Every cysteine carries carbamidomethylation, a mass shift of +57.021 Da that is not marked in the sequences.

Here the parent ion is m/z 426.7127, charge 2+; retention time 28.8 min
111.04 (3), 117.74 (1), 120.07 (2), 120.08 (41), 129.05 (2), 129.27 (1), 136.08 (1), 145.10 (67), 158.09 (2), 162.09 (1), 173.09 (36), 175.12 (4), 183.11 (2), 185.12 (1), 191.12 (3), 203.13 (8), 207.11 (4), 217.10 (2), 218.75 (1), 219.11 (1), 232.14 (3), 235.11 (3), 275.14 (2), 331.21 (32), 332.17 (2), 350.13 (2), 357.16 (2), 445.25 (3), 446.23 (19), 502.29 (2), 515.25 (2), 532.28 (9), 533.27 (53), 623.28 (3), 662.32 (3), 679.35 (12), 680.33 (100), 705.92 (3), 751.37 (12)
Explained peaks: 175.12 (y1+ +R), 232.14 (y2+ +G), 331.21 (y3+ +V), 446.23 (y4+ +N(deam)), 533.27 (y5+ +S), 680.33 (y6+ +F), 751.37 (y7+ +A), 173.09 (b2+ +TA), 158.09 (y1-NH3+), 515.25 (y5-H2O+), 662.32 (y6-H2O+), 145.10 (a2+), 191.12 (int AF-CO), 207.11 (int FS-CO), 217.10 (int FS-H2O), 219.11 (int AF), 235.11 (int FS), 350.13 (int FSN(deam)), 120.08 (F immonium)
Putative peptide: TAFSN(deam)VGR
Confidence in the match: 99%
Mods: deamidation on N5
Precursor error: -3.4 ppm
Bond coverage: 7 of 7
Observed mass: 851.411 Da
Order not shown by the fragments: none

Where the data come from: This one is from Homo sapiens. Enzyme used for proteolysis: trypsin. Fragmented using HCD.